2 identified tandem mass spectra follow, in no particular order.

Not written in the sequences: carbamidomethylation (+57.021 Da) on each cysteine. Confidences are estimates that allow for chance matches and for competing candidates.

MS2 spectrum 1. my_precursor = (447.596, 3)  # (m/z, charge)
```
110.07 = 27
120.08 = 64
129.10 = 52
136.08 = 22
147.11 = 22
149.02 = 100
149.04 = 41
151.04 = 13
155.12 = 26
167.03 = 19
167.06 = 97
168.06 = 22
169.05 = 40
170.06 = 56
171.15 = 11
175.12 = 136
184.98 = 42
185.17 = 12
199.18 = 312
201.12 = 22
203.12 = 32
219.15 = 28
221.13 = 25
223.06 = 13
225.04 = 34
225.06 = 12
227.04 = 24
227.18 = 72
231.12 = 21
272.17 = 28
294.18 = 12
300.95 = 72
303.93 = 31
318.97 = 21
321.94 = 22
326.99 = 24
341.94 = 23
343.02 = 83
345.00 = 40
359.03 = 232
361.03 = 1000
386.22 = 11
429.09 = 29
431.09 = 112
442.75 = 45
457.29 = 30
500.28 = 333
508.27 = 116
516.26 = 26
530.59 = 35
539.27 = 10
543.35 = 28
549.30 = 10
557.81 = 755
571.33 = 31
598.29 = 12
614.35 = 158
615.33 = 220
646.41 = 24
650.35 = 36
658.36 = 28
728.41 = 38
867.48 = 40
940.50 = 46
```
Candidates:
1) LIVMLRDPVER | 0.99
Fragment annotation:
```
110.07 = 27 = none
120.08 = 64 = none
129.10 = 52 = none
136.08 = 22 = none
147.11 = 22 = none
149.02 = 100 = none
149.04 = 41 = none
151.04 = 13 = none
155.12 = 26 = none
167.03 = 19 = none
167.06 = 97 = none
168.06 = 22 = none
169.05 = 40 = none
170.06 = 56 = none
171.15 = 11 = none
175.12 = 136 = y1
184.98 = 42 = none
185.17 = 12 = none
199.18 = 312 = a2
201.12 = 22 = none
203.12 = 32 = none
219.15 = 28 = none
221.13 = 25 = none
223.06 = 13 = none
225.04 = 34 = none
225.06 = 12 = none
227.04 = 24 = none
227.18 = 72 = b2
231.12 = 21 = none
272.17 = 28 = none
294.18 = 12 = none
300.95 = 72 = none
303.93 = 31 = none
318.97 = 21 = none
321.94 = 22 = none
326.99 = 24 = none
341.94 = 23 = none
343.02 = 83 = none
345.00 = 40 = none
359.03 = 232 = none
361.03 = 1000 = none
386.22 = 11 = none
429.09 = 29 = none
431.09 = 112 = none
442.75 = 45 = y7^2+
457.29 = 30 = b4
500.28 = 333 = y4
508.27 = 116 = y8^2+
516.26 = 26 = internal MLRD
530.59 = 35 = none
539.27 = 10 = none
543.35 = 28 = none
549.30 = 10 = none
557.81 = 755 = y9^2+
571.33 = 31 = none
598.29 = 12 = y5-NH3
614.35 = 158 = y10^2+
615.33 = 220 = none
646.41 = 24 = none
650.35 = 36 = none
658.36 = 28 = none
728.41 = 38 = none
867.48 = 40 = y7-NH3
940.50 = 46 = none
```

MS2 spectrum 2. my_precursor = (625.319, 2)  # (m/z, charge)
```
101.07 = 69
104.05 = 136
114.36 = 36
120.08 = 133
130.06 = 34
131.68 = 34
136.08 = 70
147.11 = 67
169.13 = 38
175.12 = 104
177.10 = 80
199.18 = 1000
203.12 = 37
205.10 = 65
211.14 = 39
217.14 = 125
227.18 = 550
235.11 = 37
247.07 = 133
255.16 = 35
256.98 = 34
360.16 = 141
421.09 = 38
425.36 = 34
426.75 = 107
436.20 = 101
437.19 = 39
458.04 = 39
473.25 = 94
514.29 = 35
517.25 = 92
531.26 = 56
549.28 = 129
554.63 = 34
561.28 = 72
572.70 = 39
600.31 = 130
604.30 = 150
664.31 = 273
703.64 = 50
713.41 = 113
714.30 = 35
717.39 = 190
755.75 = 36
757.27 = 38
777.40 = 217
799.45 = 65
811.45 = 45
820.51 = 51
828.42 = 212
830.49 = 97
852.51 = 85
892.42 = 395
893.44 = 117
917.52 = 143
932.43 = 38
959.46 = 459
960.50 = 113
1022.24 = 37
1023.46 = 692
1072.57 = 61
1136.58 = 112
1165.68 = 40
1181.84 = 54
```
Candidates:
1) LLMDLDINM(ox)R | 0.99
Fragment annotation:
```
101.07 = 69 = none
104.05 = 136 = imm M
114.36 = 36 = none
120.08 = 133 = none
130.06 = 34 = none
131.68 = 34 = none
136.08 = 70 = none
147.11 = 67 = none
169.13 = 38 = none
175.12 = 104 = y1
177.10 = 80 = none
199.18 = 1000 = a2
203.12 = 37 = none
205.10 = 65 = none
211.14 = 39 = none
217.14 = 125 = none
227.18 = 550 = b2
235.11 = 37 = none
247.07 = 133 = internal MD
255.16 = 35 = none
256.98 = 34 = none
360.16 = 141 = internal LMD
421.09 = 38 = none
425.36 = 34 = none
426.75 = 107 = none
436.20 = 101 = y3
437.19 = 39 = none
458.04 = 39 = none
473.25 = 94 = b4
514.29 = 35 = none
517.25 = 92 = none
531.26 = 56 = none
549.28 = 129 = y4
554.63 = 34 = none
561.28 = 72 = none
572.70 = 39 = none
600.31 = 130 = y5-CH4SO
604.30 = 150 = none
664.31 = 273 = y5
703.64 = 50 = none
713.41 = 113 = none
714.30 = 35 = none
717.39 = 190 = none
755.75 = 36 = none
757.27 = 38 = none
777.40 = 217 = y6
799.45 = 65 = none
811.45 = 45 = none
820.51 = 51 = none
828.42 = 212 = y7-CH4SO
830.49 = 97 = none
852.51 = 85 = none
892.42 = 395 = y7
893.44 = 117 = none
917.52 = 143 = none
932.43 = 38 = none
959.46 = 459 = y8-CH4SO
960.50 = 113 = none
1022.24 = 37 = none
1023.46 = 692 = y8
1072.57 = 61 = none
1136.58 = 112 = none
1165.68 = 40 = none
1181.84 = 54 = none
```

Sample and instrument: Origin (species): Homo sapiens. Digestion protease: trypsin. The spectra were recorded with HCD fragmentation.